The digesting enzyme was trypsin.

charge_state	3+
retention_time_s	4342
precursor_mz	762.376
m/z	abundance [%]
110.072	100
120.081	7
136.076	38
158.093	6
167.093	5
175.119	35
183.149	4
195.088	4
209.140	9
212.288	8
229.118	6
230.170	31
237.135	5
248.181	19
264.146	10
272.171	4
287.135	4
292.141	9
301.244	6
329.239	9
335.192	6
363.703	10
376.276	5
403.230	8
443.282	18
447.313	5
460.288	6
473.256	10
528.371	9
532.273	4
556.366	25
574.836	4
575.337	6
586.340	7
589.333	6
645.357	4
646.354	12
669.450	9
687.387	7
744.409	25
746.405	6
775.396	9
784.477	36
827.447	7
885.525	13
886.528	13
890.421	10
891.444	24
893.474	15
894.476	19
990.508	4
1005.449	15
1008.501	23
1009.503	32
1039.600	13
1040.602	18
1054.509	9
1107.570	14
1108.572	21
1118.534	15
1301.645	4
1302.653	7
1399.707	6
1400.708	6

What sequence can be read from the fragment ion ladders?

A precursor at m/z 762.376 with charge 3+ means a neutral mass of 2284.106 Da.

y series, C-terminal residue first, counted from water plus a proton (19.018):
y1 175.119: +156.101 = R
y ion 460.288: +285.169 = unidentified residues
y ion 589.333: +129.045 = E
y ion 646.354: +57.021 = G
y ion 775.396: +129.042 = E
y ion 890.421: +115.025 = D
y ion 1005.449: +115.028 = D
y ion 1118.534: +113.085 = L/I
Difference between MH+ and the last y ion: 1166.58 = unidentified residues

b-ion ladder, read starting at the N-terminus, from a single proton (1.007):
b2 473.256: +472.249 = possibly D + Q, or E + N, or G + W, after taking off the terminal +229.16
b3 586.340: +113.084 = L/I
b4 687.387: +101.047 = T
b5 744.409: +57.022 = G
b6 891.444: +147.035 = M(+15.99)
b7 1054.509: +163.065 = Y

From b 1054.509, y 1118.534 and the neutral mass: 113.08 = L/I

From these steps alone: <472.249>LTGM(ox)YLLDDEGE<285.169>R. L stands for leucine or isoleucine, which have the same mass.

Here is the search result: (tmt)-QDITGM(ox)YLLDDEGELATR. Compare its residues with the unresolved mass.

The gap of 472.249 is (tmt)-QD, calculated 472.248.
The gap of 285.169 is LAT, calculated 285.169.
The peptide's calculated mass is 2284.110 Da.

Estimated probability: 99%
Assigned peaks:
175.119: y1
460.288: y4
589.333: y5
646.354: y6
775.396: y7
890.421: y8
1005.449: y9
1118.534: y10
473.256: b2
586.340: b3
687.387: b4
744.409: b5
891.444: b6
1054.509: b7
158.093: y1-17
827.447: b6-64
990.508: b7-64
136.076: imm Y
230.170: tag ion
Likely also present: (tmt)-VNIIDTPGHVDFTIEVER [z=3] - y3 403.230, b2 443.282, y4 532.273, b3 556.366, y5 645.357, b4 669.450, y6 746.405, b5 784.477, b6 885.525, y7 893.474, y8 1008.501, b8 1039.600, y9 1107.570, y11 1301.645